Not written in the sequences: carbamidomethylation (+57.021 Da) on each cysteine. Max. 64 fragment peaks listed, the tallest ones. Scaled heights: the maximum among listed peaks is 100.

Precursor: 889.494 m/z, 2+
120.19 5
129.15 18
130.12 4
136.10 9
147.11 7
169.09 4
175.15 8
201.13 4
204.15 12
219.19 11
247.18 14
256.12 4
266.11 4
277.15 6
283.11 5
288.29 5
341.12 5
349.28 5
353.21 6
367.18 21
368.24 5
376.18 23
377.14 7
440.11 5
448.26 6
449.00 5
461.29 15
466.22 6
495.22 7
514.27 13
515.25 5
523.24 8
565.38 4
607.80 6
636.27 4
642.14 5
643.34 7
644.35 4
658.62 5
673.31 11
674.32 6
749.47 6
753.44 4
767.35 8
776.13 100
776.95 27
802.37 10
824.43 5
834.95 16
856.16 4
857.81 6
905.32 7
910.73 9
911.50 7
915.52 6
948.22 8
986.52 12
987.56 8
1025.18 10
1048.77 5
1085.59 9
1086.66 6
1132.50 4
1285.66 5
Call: KVPPASIVAIEPDGTQR, very high, 99%
Chemical formula: C78H132N22O25; Calculated mass: 1776.9734 Da; Share of listed intensity explained: 34%; Cleavages seen: 9 of 16; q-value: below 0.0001; Source protein: asparagine synthase (glutamine-hydrolyzing) (MSMEI_2532, I7FBU9); Residues: 202-218; Observed mass: 1776.973 Da; Order taken from the database: K1-V2, P3-A5, S6-I7, P12-D13, G14-Q16
What each peak is: 776.13 [y15++], 461.29 [y4], 986.52 [y9], 673.31 [y6], 802.37 [y7], 1085.59 [y10], 987.56 [y9 isotope], 175.15 [y1], 643.34 [y12++], 915.52 [y8], 674.32 [y6 isotope], 1086.66 [y10 isotope], 1285.66 [y12]

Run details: organism=Mycolicibacterium smegmatis. Experimental condition: material: whole cells; medium: Middlebrook 7H9; time: mid-exponential phase (OD600 0.8); genotype: nagA deletion mutant. The proteins were cleaved with trypsin. The mass spectrometer was Orbitrap Fusion. Low-resolution MS/MS; allow 0.5 m/z on fragment masses.